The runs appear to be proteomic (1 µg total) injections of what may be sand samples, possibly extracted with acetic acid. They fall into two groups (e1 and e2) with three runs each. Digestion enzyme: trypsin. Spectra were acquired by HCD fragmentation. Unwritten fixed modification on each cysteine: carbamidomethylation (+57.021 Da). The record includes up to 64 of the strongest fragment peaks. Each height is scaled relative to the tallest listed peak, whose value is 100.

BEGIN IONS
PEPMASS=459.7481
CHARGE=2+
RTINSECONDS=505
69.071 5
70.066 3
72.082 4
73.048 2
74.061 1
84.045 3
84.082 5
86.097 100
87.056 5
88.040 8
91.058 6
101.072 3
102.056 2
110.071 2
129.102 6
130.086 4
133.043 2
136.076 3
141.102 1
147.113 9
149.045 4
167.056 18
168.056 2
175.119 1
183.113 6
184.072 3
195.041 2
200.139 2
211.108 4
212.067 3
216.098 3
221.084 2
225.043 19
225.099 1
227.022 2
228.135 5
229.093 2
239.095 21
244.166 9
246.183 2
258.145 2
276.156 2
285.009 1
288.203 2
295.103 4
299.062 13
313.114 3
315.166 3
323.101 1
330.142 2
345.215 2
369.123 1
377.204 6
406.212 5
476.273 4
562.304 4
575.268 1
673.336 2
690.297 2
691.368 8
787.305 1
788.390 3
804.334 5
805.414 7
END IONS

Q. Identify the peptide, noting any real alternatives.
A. INSQVTEK
Chance of being right: 0.99
Competing matches: nothing close

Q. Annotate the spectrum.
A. imm(L/I) 86.097, y1 147.113, y6 691.368, y7 805.414, y3 377.204, y1-18 129.102, imm(N) 87.056, imm(K-17) 84.082, b2 228.135, y1-17 130.086, y4 476.273, imm(V) 72.082, b2-17 211.108, b3 315.166, int. SQ 216.098, imm(E-18) 84.045, imm(Q) 101.072, a2 200.139, y2 276.156, imm(E) 102.056, y2-18 258.145, int. NSQ 330.142, imm(T) 74.061
Probable co-eluting peptide: INDDDTPK/2 at m/z 459.21, with y2 244.166, y3 345.215, y5 575.268, y6 690.297, y7 804.334